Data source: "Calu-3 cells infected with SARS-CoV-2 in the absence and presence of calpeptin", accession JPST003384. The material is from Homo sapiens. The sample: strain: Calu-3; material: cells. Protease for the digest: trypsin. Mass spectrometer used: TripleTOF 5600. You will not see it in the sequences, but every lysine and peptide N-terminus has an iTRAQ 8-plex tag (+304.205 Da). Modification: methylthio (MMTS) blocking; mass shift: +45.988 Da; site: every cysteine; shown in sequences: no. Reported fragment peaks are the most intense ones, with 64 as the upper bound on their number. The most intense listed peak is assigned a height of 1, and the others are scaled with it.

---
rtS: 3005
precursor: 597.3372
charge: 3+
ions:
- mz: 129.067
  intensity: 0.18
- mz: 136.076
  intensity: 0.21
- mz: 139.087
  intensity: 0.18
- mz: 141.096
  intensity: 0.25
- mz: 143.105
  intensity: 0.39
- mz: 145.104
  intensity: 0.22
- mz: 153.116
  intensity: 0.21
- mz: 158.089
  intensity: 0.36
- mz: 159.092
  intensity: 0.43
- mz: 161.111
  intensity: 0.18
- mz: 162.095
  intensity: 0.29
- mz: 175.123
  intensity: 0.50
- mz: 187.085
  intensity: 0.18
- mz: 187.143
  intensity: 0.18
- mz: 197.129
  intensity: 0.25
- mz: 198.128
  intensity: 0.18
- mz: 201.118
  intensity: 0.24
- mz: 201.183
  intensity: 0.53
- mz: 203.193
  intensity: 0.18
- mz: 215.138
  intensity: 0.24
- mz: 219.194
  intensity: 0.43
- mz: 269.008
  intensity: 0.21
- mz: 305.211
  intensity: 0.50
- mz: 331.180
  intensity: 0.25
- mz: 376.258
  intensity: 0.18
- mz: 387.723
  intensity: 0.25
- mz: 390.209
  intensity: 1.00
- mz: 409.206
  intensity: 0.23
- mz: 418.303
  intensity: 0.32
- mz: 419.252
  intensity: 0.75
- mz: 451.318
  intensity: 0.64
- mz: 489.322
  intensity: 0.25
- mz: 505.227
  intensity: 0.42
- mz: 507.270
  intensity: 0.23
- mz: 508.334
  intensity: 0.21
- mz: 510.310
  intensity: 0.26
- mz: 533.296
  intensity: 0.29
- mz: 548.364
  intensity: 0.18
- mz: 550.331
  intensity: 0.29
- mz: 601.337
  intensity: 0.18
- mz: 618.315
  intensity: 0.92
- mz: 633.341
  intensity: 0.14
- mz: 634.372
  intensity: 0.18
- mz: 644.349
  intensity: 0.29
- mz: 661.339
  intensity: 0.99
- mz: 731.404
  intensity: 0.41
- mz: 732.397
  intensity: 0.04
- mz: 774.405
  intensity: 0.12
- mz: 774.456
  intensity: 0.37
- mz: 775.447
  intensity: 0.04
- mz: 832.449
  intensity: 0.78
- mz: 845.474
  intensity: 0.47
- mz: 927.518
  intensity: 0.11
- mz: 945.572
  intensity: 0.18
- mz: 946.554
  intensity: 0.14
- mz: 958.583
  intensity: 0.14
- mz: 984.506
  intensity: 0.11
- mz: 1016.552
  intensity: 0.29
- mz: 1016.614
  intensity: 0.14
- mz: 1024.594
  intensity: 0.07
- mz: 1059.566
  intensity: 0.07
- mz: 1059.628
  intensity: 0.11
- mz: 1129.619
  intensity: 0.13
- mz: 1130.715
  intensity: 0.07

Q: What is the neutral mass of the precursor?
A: In daltons, 1788.990, from (m/z − 1.00728) × 3.

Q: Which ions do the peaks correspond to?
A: 390.209 -> y3 +TNR, 505.227 -> y4 +D, 618.315 -> y5 +I, 731.404 -> y6 +L, 832.449 -> y7 +T, 419.252 -> b1 +N, 533.296 -> b2 +N, 845.474 -> b5 +QLA, 1059.628 -> b7 +LT, 927.518 -> y8-H2O, 305.211 -> intact tag

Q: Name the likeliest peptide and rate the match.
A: NNQLALTLIDTNR (confidence 90%)

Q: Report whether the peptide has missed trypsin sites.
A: No site was missed.

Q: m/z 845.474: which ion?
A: At m/z 845.474: b5, corresponding to the first 5 residues (NNQLA), charge 1+.